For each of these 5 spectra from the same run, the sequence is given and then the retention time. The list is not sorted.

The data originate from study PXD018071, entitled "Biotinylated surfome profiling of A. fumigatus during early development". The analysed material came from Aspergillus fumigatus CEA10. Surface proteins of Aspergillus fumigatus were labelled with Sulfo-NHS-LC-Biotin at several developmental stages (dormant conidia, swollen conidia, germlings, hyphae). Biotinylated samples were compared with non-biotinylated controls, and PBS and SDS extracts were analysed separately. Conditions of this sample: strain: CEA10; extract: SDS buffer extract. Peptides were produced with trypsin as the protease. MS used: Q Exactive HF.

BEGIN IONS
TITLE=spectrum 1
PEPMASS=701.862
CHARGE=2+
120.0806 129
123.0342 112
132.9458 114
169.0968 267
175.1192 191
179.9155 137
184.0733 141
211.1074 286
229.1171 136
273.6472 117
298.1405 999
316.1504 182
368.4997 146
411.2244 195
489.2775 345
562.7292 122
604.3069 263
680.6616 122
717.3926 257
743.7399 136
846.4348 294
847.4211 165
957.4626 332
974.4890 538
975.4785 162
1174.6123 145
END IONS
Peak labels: y1 +R 175.1192 | y4 +NTV 489.2775 | y5 +D 604.3069 | y6 +L 717.3926 | y7 +E 846.4348 | y8 +Q 974.4890 | y10 +SI 1174.6123 | b2 +[+42.0106]-SV 229.1171 | b3 +S 316.1504 | y8-NH3 957.4626 | b2-H2O 211.1074 | b3-H2O 298.1405 | b4-H2O 411.2244
Best hit: [+42.0106]-SVSIQELDNTVR
Match confidence: confident
Next best: none close
Elution time: 64.7 minutes

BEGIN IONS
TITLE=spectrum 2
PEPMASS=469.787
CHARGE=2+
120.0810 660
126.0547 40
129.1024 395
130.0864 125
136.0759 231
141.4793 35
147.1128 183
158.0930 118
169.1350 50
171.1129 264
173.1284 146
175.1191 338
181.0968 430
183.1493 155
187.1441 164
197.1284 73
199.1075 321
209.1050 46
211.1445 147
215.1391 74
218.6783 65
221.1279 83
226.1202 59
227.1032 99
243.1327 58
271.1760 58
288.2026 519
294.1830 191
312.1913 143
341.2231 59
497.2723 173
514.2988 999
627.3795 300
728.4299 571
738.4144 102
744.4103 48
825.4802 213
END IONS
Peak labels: y1 +R 175.1191 | y2 +I 288.2026 | y4 +PE 514.2988 | y5 +I 627.3795 | y6 +T 728.4299 | y7 +P 825.4802 | b2 +LP 211.1445 | b3 +T 312.1913 | y1-NH3 158.0930 | y2-NH3 271.1760 | y4-NH3 497.2723 | b3-H2O 294.1830 | a2 183.1493 | internal PT-CO 171.1129 | internal PT-H2O 181.0968 | internal TI-CO 187.1441 | internal TI-H2O 197.1284 | internal PT 199.1075 | internal TI 215.1391 | internal PE 227.1032 | internal EI 243.1327
Best hit: LPTIPEIR
Match confidence: confident
Next best: none close
Elution time: 81.5 minutes

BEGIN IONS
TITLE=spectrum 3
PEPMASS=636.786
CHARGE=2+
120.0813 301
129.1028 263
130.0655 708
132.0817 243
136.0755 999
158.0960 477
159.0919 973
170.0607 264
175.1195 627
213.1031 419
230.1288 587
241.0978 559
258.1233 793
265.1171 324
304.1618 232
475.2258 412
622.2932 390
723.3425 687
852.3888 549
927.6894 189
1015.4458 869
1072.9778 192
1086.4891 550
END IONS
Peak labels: y1 +R 175.1195 | y2 +E 304.1618 | y4 +GN 475.2258 | y5 +F 622.2932 | y6 +T 723.3425 | y7 +E 852.3888 | y8 +Y 1015.4458 | y9 +A 1086.4891 | b2 +WA 258.1233 | a2 230.1288 | immonium F 120.0813 | immonium Y 136.0755 | immonium W 159.0919
Best hit: WAYETFGNER
Match confidence: confident
Next best: none close
Elution time: 56.4 minutes

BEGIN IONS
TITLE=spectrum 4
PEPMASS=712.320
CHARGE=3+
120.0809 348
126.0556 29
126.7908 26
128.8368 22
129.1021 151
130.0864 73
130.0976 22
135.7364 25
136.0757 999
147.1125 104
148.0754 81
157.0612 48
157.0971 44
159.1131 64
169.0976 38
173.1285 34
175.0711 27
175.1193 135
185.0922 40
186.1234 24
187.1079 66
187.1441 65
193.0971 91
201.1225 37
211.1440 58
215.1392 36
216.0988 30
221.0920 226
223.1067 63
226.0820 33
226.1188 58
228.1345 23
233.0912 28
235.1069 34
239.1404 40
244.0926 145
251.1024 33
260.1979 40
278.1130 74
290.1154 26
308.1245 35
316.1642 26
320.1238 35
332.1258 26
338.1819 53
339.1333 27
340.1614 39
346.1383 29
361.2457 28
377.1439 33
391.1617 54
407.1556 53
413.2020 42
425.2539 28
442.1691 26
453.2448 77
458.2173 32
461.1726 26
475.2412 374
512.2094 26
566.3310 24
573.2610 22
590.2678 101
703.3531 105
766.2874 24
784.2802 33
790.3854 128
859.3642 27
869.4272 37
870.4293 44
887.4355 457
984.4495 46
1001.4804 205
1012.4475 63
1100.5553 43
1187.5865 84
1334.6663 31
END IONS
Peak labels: y1 +R 175.1193 | y2 +Y 338.1819 | y3 +H 475.2412 | y4 +D 590.2678 | y5 +L 703.3531 | y6 +S 790.3854 | y7 +P 887.4355 | y8 +N 1001.4804 | y9 +V 1100.5553 | y10 +S 1187.5865 | b2 +YG 221.0920 | b3 +S 308.1245 | y3-NH3 458.2173 | y7-H2O 869.4272 | y8-NH3 984.4495 | b3-H2O 290.1154 | b4-H2O 377.1439 | b7-NH3 784.2802 | a2 193.0971 | internal SS-H2O 157.0612 | internal PS-CO 157.0971 | internal SV-CO 159.1131 | internal SV-H2O 169.0976 | internal SL-CO 173.1285 | internal SS 175.0711 | internal PS 185.0922 | internal SV 187.1079 | internal SL 201.1225 | internal NE-CO 216.0988 | internal SY-CO 223.1067 | internal NE-H2O 226.0820 | internal SY-H2O 233.0912 | internal FS 235.1069 | internal NE 244.0926 | internal SY 251.1024 | internal YN 278.1130 | internal NEF 391.1617 | internal YNE 407.1556 | internal PSLD 413.2020 | immonium F 120.0809 | immonium Y 136.0757
Best hit: YGSSYNEFSVNPSLDHYR
Match confidence: confident
Next best: none close
Elution time: 82.0 minutes

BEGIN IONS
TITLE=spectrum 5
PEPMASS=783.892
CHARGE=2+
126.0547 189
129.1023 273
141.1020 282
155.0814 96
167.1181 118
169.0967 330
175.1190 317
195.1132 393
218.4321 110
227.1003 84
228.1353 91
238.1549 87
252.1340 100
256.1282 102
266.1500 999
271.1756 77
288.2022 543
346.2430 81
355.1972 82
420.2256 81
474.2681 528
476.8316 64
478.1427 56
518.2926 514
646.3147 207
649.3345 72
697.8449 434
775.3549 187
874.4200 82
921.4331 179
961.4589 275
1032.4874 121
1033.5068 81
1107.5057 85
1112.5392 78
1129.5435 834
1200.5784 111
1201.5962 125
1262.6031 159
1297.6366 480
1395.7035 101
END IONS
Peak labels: y1 +R 175.1190 | y2 +I 288.2022 | y4 +GE 474.2681 | y6 +GD 646.3147 | y7 +E 775.3549 | y8 +V 874.4200 | y9 +S 961.4589 | y10 +A 1032.4874 | y11 +P 1129.5435 | y12 +A 1200.5784 | y13 +P 1297.6366 | y13++ 649.3345 | y14++ +P 697.8449 | y2-NH3 271.1756 | y11-NH3 1112.5392 | b2-H2O 155.0814 | b3-H2O 252.1340 | b5-H2O 420.2256 | internal PA-CO 141.1020 | internal PP-CO 167.1181 | internal PA 169.0967 | internal PP 195.1132 | internal PAS 256.1282 | internal PPA 266.1500 | internal PASV 355.1972
Best hit: ATPPAPASVEGDGEIR
Match confidence: confident
Next best: none close
Elution time: 67.3 minutes